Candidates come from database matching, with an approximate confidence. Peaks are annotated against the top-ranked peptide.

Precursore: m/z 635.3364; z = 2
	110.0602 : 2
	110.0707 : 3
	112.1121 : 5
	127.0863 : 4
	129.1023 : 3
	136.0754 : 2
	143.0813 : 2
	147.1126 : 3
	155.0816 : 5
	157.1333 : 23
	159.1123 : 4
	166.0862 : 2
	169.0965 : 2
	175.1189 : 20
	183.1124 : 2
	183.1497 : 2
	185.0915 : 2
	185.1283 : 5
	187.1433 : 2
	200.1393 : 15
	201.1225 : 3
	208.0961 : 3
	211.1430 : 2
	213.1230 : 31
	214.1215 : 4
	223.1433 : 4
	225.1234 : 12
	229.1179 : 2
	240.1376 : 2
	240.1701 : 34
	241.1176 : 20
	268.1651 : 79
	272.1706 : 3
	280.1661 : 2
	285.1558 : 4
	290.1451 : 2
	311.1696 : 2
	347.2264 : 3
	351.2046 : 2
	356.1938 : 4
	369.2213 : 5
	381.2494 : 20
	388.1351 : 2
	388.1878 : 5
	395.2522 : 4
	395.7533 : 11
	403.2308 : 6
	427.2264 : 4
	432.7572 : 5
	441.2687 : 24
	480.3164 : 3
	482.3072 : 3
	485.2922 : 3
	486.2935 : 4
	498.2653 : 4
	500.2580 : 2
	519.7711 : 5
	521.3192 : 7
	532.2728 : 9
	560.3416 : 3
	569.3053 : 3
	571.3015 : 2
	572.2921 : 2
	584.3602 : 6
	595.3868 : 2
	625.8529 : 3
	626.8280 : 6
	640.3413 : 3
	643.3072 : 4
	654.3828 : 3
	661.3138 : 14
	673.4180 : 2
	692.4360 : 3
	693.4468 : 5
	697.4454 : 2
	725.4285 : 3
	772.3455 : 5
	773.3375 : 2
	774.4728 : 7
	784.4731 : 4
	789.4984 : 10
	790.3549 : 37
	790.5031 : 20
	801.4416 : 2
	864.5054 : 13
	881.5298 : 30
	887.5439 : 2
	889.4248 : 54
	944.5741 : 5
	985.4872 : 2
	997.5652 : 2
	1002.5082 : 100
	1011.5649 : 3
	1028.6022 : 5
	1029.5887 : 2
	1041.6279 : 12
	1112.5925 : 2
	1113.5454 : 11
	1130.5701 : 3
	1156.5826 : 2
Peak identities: 1002.5082 (y8) | 268.1651 (b2) | 889.4248 (y7) | 790.3549 (y6) | 240.1701 (a2) | 381.2494 (b3) | 175.1189 (y1) | 661.3138 (y5) | 1113.5454 (y9-NH3) | 532.2728 (y4) | 403.2308 (y3) | 626.8280 (parent-NH3^2) | 112.1121 (a1) | 772.3455 (y6-H2O) | 643.3072 (y5-H2O) | 1130.5701 (y9) | 480.3164 (b4) | 201.1225 (internal VE-CO) | 773.3375 (y6-NH3) | 290.1451 (y2) | 229.1179 (internal VE) | 985.4872 (y8-NH3) | 388.1351 (internal EEE)
Possible sequences:
1) [+26.0157]-IQLVEEELDR 0.85
Modified residues: an acetaldehyde adduct on the N-terminus; Theoretical neutral mass: 1268.6612 Da; Precursor mass error: -2.3 ppm; Share of listed intensity explained: 50%; Cleavages seen: 9 of 9; Measured neutral mass: 1268.658 Da; Residues the ladder does not order: none

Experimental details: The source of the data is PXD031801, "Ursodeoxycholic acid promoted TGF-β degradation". The sample was taken from Mus musculus. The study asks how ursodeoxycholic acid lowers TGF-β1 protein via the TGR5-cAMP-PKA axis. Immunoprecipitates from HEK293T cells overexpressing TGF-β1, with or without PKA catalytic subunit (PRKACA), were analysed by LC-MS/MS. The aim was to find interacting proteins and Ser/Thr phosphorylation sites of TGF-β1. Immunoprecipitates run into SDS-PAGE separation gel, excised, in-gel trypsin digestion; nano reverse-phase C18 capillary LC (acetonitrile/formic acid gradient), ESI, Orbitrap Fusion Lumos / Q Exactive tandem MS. Proteins were cut into peptides with trypsin. MS2 spectra: HCD, acquired on Orbitrap Fusion Lumos.